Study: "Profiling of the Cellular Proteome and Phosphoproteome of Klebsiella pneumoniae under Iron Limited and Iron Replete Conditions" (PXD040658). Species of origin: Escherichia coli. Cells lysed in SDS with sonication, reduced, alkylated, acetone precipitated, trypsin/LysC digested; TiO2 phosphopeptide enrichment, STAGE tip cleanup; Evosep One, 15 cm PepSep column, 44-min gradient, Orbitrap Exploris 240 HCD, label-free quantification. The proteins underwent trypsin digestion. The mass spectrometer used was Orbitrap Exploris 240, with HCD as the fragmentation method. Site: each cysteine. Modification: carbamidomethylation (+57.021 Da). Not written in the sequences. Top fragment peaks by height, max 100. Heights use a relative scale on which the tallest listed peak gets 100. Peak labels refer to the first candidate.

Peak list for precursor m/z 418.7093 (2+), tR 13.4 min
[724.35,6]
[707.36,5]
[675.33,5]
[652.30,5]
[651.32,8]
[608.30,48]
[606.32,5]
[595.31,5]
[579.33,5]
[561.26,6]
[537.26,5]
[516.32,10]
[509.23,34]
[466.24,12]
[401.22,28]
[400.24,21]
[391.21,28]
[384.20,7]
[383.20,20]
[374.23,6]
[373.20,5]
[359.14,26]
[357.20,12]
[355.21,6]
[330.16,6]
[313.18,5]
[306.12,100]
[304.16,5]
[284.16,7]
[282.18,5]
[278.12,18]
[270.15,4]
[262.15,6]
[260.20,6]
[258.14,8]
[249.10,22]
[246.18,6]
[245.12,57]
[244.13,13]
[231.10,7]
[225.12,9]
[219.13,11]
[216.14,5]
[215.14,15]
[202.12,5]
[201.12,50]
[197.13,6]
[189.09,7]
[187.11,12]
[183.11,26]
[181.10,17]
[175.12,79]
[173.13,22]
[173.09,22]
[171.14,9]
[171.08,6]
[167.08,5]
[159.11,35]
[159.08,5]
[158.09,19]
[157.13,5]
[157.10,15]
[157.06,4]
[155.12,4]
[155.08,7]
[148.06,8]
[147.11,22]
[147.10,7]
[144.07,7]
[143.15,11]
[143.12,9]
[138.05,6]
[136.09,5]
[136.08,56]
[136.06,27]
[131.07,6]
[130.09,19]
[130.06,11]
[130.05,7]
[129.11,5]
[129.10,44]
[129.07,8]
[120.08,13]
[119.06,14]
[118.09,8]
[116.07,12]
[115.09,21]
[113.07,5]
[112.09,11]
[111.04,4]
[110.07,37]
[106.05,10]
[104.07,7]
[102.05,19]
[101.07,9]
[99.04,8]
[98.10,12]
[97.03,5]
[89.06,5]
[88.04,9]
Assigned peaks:
- y1 +K, 147.11
- y6, 608.30
- y7 +V, 707.36
- b3 +EVT, 330.16
- y1-H2O, 129.10
- y1-NH3, 130.09
- a1, 102.05
- a2, 201.12
Best hit: EVTAAM(+15.99)AK (confidence 90%)
Chemical formula: C34H61N9O13S; Calculated mass: 835.4110 Da; Mass error: -8.2 ppm; Matched intensity: 15%; Cleavages seen: 4 of 7; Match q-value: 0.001; Stretches of unproven order: A4-A7